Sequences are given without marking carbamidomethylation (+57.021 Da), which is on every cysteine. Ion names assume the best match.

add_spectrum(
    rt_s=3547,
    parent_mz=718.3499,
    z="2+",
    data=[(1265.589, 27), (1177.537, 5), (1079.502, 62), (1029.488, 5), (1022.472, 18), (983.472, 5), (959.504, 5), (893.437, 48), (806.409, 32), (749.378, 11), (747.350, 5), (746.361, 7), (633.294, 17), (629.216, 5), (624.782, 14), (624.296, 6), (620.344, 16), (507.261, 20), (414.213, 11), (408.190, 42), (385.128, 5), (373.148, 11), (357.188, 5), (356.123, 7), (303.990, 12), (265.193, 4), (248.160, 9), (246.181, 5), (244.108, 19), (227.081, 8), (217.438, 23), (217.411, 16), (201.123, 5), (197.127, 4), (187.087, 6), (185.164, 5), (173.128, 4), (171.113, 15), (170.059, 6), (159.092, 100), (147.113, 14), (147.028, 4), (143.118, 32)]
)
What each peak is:
  143.118 a2
  147.113 y1
  159.092 imm. W
  171.113 b2
  244.108 int(WG)
  248.160 y2
  357.188 b3
  373.148 int(WGE)
  408.190 y3
  414.213 b4
  507.261 y4
  620.344 y5
  624.296 y11-H2O++
  624.782 y11-NH3++
  633.294 y11++
  749.378 y6
  806.409 y7
  893.437 y8
  1022.472 y9
  1079.502 y10
  1265.589 y11
Peptide matches:
* AVWGESGELVCTK 99%
Chemical formula: C62H98N16O21S
Calculated monoisotopic mass: 1434.6813 Da
Precursor mass error: +2.7 ppm
Share of listed intensity explained: 78%
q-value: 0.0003

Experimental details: The biological material was derived from Bos taurus. Sample conditions: material: testes parenchyma. Enzyme: trypsin. Note that the data were acquired on Q Exactive with HCD fragmentation.